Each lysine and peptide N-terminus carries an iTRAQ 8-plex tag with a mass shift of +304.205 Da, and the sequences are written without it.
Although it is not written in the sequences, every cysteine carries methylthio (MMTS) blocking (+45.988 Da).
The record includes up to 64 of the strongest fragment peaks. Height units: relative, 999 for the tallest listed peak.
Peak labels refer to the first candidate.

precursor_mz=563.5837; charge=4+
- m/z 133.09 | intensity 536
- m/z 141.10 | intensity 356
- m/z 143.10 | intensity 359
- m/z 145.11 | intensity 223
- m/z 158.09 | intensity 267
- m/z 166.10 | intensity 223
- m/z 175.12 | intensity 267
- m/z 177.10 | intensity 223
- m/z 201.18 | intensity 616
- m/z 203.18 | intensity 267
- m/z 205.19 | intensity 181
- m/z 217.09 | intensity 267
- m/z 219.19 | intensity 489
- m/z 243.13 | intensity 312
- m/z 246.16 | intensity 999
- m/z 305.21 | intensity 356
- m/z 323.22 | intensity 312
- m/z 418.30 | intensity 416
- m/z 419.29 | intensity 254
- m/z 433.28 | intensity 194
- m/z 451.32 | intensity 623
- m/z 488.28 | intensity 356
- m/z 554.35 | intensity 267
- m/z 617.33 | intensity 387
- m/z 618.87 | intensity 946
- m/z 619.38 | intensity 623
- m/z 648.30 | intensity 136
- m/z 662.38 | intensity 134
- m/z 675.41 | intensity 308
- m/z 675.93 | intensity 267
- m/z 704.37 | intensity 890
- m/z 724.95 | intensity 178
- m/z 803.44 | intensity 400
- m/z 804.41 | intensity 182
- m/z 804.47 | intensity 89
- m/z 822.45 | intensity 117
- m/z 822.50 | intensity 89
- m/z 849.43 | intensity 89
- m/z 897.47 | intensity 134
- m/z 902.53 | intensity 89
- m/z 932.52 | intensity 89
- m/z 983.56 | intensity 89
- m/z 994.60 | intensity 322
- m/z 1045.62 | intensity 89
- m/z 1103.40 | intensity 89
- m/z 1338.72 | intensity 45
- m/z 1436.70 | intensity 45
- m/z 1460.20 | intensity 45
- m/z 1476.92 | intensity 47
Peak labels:
m/z 175.12: y_1 +R
m/z 488.28: y_4 +LEA
m/z 617.33: y_5 +E
m/z 704.37: y_6 +S
m/z 803.44: y_7 +V
m/z 994.60: b_3 +KQE
m/z 554.35: b_4^2 +L
m/z 618.87: b_5^2 +E
m/z 675.41: b_6^2 +L
m/z 724.95: b_7^2 +V
m/z 158.09: y_1-17
Peptide call: KQELELVVSELEAR
Estimated confidence: 99%
Modified residues: only the fixed ones; Elemental formula: C85[13C]14H171N25[15N]2O31; Theoretical neutral mass: 2250.3045 Da; Precursor error: +0.5 ppm; Share of listed intensity explained: 32%; Bond coverage: 9 of 13; From protein: Myosin-14 (MYH14, Q7Z406); Location: 934-947; Taxon: Homo sapiens; Order taken from the database: K1-E3, L11-A13

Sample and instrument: Material from Homo sapiens was analysed. Proteolysis: trypsin. For these measurements the instrument was TripleTOF 5600.